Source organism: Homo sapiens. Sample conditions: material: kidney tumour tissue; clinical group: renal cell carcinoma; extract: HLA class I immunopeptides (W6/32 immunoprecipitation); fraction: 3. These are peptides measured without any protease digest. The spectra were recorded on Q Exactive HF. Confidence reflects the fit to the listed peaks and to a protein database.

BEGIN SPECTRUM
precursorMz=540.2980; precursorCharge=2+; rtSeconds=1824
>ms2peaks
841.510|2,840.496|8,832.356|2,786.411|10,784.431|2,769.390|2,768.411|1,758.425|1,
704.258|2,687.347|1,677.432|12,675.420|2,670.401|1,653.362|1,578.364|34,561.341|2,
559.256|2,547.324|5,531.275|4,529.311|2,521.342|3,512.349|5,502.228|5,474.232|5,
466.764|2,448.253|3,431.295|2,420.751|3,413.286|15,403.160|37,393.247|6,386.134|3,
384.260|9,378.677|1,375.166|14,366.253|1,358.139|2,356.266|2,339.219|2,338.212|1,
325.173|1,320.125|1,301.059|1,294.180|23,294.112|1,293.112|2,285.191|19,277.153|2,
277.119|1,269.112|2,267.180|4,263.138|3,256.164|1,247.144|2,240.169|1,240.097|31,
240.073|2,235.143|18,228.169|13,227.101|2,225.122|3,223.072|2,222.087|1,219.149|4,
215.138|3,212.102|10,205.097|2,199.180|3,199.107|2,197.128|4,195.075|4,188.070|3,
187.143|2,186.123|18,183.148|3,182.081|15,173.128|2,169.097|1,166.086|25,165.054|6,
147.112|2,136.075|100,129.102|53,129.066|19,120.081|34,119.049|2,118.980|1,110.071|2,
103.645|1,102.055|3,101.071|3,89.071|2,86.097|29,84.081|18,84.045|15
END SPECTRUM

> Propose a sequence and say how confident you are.
#1 [-17.0265]-QQYVGKVKF, probability 0.99

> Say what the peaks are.
y1 = 166.086, y2 = 294.180, y3 = 393.247, y4 = 521.342, y5 = 578.364, y6 = 677.432, y6++ = 339.219, y7 = 840.496, y7++ = 420.751, b2 = 240.097, b3 = 403.160, b4 = 502.228, b6 = 687.347, b7 = 786.411, y2-NH3 = 277.153, y5-NH3 = 561.341, b2-H2O = 222.087, b2-NH3 = 223.072, b3-NH3 = 386.134, b7-NH3 = 769.390, a1 = 84.045, a2 = 212.102, a3 = 375.166, a4 = 474.232, a7 = 758.425, internal-GK = 186.123, internal-KV = 228.169, internal-YV-CO = 235.143, internal-YV = 263.138, internal-VGK = 285.191, internal-KVK = 356.266, internal-VGKV = 384.260, internal-GKVK = 413.286, internal-YVGK = 448.253, imm. K-NH3 = 84.081, imm. Q = 101.071, imm. F = 120.081, imm. Y = 136.075, y7 iso1 = 841.510